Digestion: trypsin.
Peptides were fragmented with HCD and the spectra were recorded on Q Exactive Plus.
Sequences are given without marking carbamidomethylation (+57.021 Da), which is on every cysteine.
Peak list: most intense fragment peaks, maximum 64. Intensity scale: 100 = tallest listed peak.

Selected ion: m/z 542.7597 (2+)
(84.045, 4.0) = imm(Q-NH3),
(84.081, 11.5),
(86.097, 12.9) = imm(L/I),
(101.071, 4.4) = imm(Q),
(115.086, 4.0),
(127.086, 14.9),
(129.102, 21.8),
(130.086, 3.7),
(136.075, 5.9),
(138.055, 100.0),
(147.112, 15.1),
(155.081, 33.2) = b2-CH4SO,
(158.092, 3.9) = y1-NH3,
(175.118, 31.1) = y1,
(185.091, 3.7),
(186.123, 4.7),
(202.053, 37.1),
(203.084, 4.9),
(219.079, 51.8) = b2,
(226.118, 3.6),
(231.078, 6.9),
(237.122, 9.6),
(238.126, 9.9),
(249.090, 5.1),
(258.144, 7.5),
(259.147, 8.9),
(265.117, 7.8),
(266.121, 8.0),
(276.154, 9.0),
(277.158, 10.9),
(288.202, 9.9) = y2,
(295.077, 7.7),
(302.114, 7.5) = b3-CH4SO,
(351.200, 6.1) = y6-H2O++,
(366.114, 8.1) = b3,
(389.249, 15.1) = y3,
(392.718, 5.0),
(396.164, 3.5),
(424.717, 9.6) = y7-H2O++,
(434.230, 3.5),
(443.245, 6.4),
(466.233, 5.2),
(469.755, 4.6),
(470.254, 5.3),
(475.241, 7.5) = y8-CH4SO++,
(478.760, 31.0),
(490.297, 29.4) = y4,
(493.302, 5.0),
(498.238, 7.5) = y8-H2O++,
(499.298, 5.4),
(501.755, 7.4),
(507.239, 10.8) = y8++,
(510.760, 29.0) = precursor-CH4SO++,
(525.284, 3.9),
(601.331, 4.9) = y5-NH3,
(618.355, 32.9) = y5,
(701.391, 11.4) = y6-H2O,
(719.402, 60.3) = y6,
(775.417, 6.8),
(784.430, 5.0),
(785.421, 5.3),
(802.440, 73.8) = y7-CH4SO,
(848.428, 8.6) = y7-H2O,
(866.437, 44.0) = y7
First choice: AM[Oxidation]M[Oxidation]TQTTLR
Certainty: 0.99
Monoisotopic mass: 1083.5053 Da
Precursor mass error: -0.4 ppm
Matched intensity: 55%
Cleavages seen: 8 of 8
Neutral mass: 1083.505 Da